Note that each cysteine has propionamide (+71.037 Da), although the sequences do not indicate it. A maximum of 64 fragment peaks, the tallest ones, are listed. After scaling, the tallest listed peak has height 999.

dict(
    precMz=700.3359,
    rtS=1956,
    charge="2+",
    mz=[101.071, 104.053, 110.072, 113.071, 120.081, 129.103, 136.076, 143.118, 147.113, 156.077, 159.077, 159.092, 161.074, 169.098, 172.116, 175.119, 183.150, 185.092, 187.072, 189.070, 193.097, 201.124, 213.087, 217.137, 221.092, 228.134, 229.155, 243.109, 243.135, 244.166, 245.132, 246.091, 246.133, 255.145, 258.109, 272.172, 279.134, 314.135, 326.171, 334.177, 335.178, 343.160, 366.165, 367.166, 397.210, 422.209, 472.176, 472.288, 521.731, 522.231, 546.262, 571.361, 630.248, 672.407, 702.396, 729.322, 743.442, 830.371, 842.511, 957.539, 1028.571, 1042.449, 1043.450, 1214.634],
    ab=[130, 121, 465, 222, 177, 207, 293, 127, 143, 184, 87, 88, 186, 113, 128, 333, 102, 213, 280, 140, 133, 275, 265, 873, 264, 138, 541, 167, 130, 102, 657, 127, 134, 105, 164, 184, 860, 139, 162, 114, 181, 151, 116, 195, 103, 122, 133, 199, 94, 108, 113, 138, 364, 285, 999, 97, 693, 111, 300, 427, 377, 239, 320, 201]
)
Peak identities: 104.053 Imm-M, 110.072 Imm-H, 156.077 y1, 217.137 a2, 243.109 y2, 245.132 b2, 314.135 int. PDT, 326.171 int. LPD, 472.176 y5, 521.731 y11^2, 522.231 y11^2+i, 630.248 y7, 729.322 y8, 830.371 y9, 1042.449 y11
First choice: MLLPDTVGTGGDSH (90%)
Modified residues: none; Calculated monoisotopic mass: 1398.6449 Da; Explained intensity: 26%; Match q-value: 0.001; Measured neutral mass: 1398.657 Da

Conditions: Digestion of the proteins employed trypsin. MS instrument: Q Exactive.